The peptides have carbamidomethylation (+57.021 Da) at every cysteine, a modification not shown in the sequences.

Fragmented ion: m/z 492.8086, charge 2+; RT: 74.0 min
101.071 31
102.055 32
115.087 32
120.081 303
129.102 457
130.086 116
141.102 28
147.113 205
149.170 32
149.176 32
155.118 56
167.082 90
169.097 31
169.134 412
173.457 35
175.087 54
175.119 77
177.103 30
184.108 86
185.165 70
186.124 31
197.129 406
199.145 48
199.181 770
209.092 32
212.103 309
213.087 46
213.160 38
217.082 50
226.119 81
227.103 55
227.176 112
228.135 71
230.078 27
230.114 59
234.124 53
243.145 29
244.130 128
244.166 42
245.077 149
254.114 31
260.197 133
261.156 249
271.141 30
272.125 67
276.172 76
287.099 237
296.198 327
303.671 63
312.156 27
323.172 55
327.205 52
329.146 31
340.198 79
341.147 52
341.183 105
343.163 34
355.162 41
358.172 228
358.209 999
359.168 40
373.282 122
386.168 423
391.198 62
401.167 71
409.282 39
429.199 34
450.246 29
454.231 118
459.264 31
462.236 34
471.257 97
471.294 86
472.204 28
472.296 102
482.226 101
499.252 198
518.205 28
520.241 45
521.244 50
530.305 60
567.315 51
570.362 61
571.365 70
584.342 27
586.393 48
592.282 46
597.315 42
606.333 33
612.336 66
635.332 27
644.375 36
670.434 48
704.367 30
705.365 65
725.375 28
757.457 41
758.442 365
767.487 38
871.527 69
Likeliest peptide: LIGDNVILK
P(correct): 99%
Modifications: none
Precursor error: +1.1 ppm
Bonds covered: 6 of 8
Taxon: Fusobacterium nucleatum
Observed mass: 983.603 Da
Order not fixed by the main ion series: G3-D4, N5-V6
Assignments:
- 129.10: y_1-H2O
- 130.09: y_1-NH3
- 147.11: y_1
- 199.18: a_2
- 227.18: b_2
- 260.20: y_2
- 373.28: y_3
- 584.34: a_6
- 586.39: y_5
- 612.34: b_6
- 758.44: y_7
- 871.53: y_8

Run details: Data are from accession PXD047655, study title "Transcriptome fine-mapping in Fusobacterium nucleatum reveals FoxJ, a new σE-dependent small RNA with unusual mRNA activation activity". The sample comes from Fusobacterium nucleatum subsp. nucleatum ATCC 23726. The study maps transcript 5' and 3' ends in Fusobacterium nucleatum and characterises FoxJ, a sigma E-dependent small RNA. Proteomics compared cells overexpressing FoxJ from a plasmid with empty-plasmid controls, by analysis of an excised SDS gel band and by label-free total proteome analysis. Recorded for this sample: strain: ATCC 23726; material: cells; genome: NZ_CP028109.1. Protease for the digest: trypsin. The peptide ions were fragmented by HCD; the mass spectrometer was Orbitrap Fusion.